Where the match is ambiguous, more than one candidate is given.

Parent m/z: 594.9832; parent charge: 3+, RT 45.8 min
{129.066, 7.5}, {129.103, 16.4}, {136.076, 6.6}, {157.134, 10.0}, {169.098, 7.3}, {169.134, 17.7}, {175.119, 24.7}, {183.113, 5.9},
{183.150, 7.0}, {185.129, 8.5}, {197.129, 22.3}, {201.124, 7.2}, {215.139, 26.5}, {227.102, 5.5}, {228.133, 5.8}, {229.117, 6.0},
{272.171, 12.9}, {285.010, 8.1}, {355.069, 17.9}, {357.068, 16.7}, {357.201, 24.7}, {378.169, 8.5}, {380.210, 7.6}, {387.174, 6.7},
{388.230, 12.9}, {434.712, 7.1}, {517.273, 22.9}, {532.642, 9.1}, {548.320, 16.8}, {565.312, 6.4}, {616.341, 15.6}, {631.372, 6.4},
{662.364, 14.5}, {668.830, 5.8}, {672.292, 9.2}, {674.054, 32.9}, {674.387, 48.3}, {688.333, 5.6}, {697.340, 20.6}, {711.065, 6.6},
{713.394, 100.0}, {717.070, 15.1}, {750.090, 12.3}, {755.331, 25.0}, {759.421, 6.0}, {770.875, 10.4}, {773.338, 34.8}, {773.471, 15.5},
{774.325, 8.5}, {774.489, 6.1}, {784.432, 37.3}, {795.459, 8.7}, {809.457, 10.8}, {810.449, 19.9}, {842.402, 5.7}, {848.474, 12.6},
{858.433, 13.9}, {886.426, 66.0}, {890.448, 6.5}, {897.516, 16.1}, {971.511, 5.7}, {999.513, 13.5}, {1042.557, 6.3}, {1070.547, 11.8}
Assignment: DRAEAETLIAPVEAAAR
ID confidence: 99%
Theoretical neutral mass: 1781.9272 Da
Share of listed intensity explained: 57%
Cleavages seen: 9 of 16
Source protein: CinA-like protein (FRAAL5732, Q0RDV2)
Order taken from the database: D1-E6
Fragment annotation: 713.39 = y7, 886.43 = b8, 784.43 = y8, 773.34 = b7, 215.14 = internal-TL, 755.33 = b7-H2O, 175.12 = y1, 357.20 = y7 2+, 517.27 = y5, 197.13 = internal-PV, 169.13 = internal-PV-CO, 897.52 = y9, 616.34 = y6, 858.43 = a8, 999.51 = b9, 388.23 = y4, 1070.55 = b10, 157.13 = internal-IA-CO, 672.29 = b6, 378.17 = b7-H2O 2+, 185.13 = internal-IA, 169.10 = internal-AP, 201.12 = internal-VE-CO, 434.71 = b8-H2O 2+, 387.17 = b7 2+, 1042.56 = a10, 229.12 = internal-VE, 971.51 = a9

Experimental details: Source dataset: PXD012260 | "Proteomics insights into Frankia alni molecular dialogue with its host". Biological source: Frankia alni ACN14a. Experimental condition: strain: ACN14a. The digesting enzyme was trypsin. Run on Q Exactive.